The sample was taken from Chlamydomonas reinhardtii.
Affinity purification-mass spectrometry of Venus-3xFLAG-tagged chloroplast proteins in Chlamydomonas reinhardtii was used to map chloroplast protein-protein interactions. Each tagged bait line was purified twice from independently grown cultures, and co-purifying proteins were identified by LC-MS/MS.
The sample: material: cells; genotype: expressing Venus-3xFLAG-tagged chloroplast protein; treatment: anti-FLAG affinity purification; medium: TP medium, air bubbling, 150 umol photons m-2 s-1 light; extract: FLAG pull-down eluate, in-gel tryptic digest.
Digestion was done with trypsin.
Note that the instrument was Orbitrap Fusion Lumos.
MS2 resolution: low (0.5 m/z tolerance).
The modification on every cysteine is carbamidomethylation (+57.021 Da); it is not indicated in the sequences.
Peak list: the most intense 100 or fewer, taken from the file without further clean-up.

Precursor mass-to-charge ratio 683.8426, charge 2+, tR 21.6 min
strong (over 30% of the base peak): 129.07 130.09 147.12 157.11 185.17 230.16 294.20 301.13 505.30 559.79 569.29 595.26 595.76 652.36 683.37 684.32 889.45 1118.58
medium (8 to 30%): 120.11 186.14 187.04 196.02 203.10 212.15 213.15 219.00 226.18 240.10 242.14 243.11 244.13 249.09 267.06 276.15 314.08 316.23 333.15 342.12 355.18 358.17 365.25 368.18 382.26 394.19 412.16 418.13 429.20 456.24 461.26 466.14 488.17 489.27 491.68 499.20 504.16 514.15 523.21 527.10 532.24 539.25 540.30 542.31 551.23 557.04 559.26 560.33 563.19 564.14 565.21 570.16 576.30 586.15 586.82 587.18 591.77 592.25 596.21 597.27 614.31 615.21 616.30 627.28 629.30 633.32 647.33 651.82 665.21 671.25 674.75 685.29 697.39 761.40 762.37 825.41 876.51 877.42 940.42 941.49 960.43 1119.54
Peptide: IAGGQDKQGFAM[Oxidation]K [very strong, 99%]
Precursor mass error: -0.3 ppm; Explained intensity: 25%; Bond coverage: 9 of 12; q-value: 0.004; From protein: 40S ribosomal protein S6 (CHLRE_09g400650v5, A8J1G8); Location: 52-64; Neutral mass: 1365.671 Da; Order not shown by the fragments: I1-A2, G4-Q5, G9-F10
Annotated peaks:
147.12,y1
294.20,y2
365.25,y3
569.29,y5
697.39,y6
825.41,y7
940.42,y8
591.77,y11²⁺
185.17,b2
242.14,b3
542.31,b6
129.07,y1-H2O
276.15,y2-H2O
652.36,b7-H2O
157.11,a2
120.11,imm F
941.49,y8 M+1